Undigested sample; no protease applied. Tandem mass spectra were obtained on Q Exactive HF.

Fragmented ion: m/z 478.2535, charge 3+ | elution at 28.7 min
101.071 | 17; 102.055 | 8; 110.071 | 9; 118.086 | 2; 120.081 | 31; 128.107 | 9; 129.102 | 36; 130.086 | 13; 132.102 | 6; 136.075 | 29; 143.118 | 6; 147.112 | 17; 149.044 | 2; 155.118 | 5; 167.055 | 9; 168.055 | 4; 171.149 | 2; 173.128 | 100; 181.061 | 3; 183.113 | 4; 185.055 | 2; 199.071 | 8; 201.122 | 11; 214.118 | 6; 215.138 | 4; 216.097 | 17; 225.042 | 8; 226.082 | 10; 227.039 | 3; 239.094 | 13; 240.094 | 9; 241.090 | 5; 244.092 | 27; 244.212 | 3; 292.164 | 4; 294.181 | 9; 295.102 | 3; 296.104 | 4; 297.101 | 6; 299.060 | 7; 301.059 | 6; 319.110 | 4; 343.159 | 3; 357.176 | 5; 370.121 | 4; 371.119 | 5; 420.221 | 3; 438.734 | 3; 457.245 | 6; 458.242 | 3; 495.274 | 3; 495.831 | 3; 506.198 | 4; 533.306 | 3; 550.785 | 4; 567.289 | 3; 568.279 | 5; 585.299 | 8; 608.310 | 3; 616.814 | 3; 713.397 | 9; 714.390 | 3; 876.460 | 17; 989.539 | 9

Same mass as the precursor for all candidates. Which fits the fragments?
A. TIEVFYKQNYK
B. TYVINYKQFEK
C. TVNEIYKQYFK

Best fit: C
Tally of matched b and y ions: 2 for A, 1 for B and 11 for C.

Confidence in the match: 99%
Fragment assignments:
imm(Q): 101.07
imm(E): 102.06
imm(F): 120.08
y1-H2O+: 129.10
y1-NH3+: 130.09
imm(Y): 136.08
y1+: 147.11
a2+: 173.13
b2-H2O+: 183.11
b2+: 201.12
int VN: 214.12
int NE-CO: 216.10
int NE-H2O: 226.08
int NE: 244.09
int YK: 292.16
y2+: 294.18
int VNE: 343.16
int NEI: 357.18
int YKQ: 420.22
y6++: 438.73
y3+: 457.25
y7++: 495.27
int IYKQ: 533.31
y8-H2O++: 550.79
y4-H2O+: 567.29
y4-NH3+: 568.28
y4+: 585.30
y9-NH3++: 608.31
y9++: 616.81
y5+: 713.40
y6+: 876.46
y7+: 989.54